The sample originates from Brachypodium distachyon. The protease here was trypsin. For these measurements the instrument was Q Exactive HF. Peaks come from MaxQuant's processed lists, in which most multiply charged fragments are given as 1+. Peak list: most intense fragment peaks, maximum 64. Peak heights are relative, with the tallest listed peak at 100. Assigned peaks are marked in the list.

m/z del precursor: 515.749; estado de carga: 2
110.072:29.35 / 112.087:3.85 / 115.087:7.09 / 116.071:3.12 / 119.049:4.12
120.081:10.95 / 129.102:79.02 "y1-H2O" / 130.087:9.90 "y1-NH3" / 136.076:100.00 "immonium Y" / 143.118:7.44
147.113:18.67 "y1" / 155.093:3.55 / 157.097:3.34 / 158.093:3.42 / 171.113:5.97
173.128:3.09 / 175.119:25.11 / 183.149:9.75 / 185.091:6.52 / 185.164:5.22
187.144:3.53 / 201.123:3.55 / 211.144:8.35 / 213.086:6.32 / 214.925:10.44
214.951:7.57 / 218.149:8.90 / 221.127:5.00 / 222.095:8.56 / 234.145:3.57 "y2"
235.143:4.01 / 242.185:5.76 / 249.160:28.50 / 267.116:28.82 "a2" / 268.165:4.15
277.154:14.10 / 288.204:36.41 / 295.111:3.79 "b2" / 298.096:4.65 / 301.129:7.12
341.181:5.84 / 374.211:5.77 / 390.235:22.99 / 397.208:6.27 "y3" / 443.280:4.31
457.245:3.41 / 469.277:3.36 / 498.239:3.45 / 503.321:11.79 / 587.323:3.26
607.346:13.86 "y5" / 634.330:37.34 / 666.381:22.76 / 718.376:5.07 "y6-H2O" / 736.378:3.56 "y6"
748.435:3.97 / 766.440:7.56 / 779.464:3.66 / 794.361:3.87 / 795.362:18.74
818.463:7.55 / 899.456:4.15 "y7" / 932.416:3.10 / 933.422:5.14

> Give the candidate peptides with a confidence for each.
{"MYEPLYSK": "confident"}